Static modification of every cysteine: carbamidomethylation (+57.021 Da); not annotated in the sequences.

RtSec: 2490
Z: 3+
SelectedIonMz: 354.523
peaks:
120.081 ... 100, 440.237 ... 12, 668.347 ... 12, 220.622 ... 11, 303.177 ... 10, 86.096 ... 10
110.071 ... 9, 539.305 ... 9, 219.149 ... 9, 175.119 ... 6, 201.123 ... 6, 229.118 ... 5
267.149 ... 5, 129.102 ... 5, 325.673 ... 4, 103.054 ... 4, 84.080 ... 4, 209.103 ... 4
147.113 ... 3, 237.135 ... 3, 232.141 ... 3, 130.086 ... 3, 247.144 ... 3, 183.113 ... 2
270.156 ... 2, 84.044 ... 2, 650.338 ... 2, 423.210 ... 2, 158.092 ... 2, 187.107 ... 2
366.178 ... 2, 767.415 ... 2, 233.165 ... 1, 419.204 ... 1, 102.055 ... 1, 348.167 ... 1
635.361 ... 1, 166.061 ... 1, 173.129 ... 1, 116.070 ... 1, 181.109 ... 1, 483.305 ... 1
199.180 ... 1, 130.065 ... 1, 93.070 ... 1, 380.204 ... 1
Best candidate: FFVEVHAGR (near certain, 99%)
Monoisotopic mass: 1060.5454 Da
Cleavages seen: 7 of 8
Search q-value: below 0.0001
From protein: Transmembrane protein (TGME49_235130, S8EZY3)
Taxon: Toxoplasma gondii
Neutral mass: 1060.547 Da
Order not fixed by the main ion series: none
Fragment assignments: Imm-E-H2O at 84.044; Imm-E at 102.055; Imm-H at 110.071; Imm-F at 120.081; y1-NH3 at 158.092; y1 at 175.119; int HA-CO at 181.109; int VE-CO at 201.123; int HA at 209.103; int FV-CO at 219.149; y4²⁺ at 220.622; int VE at 229.118; y2 at 232.141; int VH at 237.135; int FV at 247.144; a2 at 267.149; y5²⁺ at 270.156; y3 at 303.177; y6-H2O²⁺ at 325.673; int EVH-H2O at 348.167; int EVH at 366.178; y4-NH3 at 423.210; y4 at 440.237; y5 at 539.305; y6-H2O at 650.338; y6 at 668.347; y7 at 767.415

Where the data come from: Sample from Toxoplasma gondii ME49. Experimental condition: strain: ME49; extract: in-gel tryptic digest. The peptides come from proteins digested with trypsin. Instrument for these spectra: Orbitrap Eclipse.